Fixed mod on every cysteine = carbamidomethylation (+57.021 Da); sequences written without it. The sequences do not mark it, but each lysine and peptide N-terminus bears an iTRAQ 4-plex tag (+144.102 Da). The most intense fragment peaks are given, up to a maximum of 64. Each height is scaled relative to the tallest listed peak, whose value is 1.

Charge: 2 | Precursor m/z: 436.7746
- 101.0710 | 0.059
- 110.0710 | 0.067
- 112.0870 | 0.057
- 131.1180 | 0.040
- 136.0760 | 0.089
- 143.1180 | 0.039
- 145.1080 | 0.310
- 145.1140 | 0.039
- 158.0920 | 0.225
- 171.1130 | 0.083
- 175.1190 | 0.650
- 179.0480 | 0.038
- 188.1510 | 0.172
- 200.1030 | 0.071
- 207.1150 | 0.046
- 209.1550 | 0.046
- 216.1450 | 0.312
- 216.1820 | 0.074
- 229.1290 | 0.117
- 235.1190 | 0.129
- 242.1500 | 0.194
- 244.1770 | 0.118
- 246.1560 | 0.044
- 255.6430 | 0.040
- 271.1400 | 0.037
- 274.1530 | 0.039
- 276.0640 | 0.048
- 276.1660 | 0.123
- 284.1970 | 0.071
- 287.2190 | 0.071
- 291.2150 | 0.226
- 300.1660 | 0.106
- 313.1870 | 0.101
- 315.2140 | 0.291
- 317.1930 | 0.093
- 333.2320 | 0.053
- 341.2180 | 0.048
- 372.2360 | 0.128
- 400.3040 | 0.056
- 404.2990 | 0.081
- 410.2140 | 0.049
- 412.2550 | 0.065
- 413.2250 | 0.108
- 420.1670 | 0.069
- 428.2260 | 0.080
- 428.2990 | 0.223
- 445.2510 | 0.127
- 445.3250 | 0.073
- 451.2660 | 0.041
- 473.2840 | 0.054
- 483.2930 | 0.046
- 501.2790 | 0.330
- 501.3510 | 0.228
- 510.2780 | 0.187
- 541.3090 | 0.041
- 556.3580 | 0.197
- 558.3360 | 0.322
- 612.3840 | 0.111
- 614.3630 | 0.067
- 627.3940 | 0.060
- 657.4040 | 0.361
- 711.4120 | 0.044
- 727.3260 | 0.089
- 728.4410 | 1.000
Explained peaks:
175.1190	y1
246.1560	y2
317.1930	y3
445.2510	y4
558.3360	y5
657.4040	y6
216.1450	b1
315.2140	b2
428.2990	b3
556.3580	b4
627.3940	b5
158.0920	y1-NH3
229.1290	y2-NH3
300.1660	y3-NH3
428.2260	y4-NH3
541.3090	y5-NH3
188.1510	a1
287.2190	a2
400.3040	a3
200.1030	QA internal
242.1500	LQ internal
271.1400	QAA internal
313.1870	LQA internal
341.2180	VLQ internal
412.2550	VLQA internal
101.0710	imm Q
112.0870	imm R-NH3
145.1080	intact tag
Plausible peptides:
1. AVLQAAR (0.65)
2. AVIQAAR (0.30)
These differ only by I and L, which have the same mass.
Measured neutral mass: 871.535 Da

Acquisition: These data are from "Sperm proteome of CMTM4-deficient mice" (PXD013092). The analysed material came from Mus musculus. Experimental condition: material: sperm; itraq mix: Cmtm4 knockout and wild type. Digestion enzyme: trypsin. The spectra were recorded on Q Exactive.